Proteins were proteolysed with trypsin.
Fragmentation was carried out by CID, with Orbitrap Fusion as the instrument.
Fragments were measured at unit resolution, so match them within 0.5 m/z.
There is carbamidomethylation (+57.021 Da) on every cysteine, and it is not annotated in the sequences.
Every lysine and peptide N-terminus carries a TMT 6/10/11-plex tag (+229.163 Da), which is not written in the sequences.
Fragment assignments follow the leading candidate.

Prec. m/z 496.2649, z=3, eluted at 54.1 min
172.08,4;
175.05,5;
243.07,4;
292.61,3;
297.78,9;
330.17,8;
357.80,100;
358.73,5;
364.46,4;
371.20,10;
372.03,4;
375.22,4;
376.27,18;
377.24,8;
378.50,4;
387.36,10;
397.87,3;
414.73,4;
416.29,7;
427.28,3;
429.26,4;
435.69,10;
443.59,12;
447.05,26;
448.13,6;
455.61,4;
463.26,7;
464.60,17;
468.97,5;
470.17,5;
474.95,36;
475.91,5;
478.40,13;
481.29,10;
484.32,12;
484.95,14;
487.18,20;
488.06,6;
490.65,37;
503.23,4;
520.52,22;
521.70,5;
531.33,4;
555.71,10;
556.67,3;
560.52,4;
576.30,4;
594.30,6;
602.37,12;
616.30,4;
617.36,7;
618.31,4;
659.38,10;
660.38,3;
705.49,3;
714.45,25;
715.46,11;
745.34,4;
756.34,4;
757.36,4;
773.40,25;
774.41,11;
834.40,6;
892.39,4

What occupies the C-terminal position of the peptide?
Arginine, R.

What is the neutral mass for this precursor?
A neutral mass of 1485.773 Da follows from (m/z − 1.00728) × 3.

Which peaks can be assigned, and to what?
- y1, 175.05
- y7^2, 357.80
- y3, 375.22
- b6^2, 387.36
- y8^2, 414.73
- b7^2, 435.69
- y9^2, 443.59
- b8^2, 464.60
- p-18^3, 490.65
- y11-18^2, 520.52
- b3, 531.33
- b4, 602.37
- y6, 617.36
- b5, 659.38
- b5 iso1, 660.38
- y7, 714.45
- y7 iso1, 715.46
- b6, 773.40
- b6 iso1, 774.41

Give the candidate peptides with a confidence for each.
EATAGNPGGQTVR
P(correct): 0.99

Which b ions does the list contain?
b3, b4, b5, b6, b7 and b8.

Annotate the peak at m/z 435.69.
The peak at m/z 435.69 is b7^2: the first 7 residues (EATAGNP), charge 2+.

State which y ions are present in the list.
y1, y3, y6, y7, y8 and y9.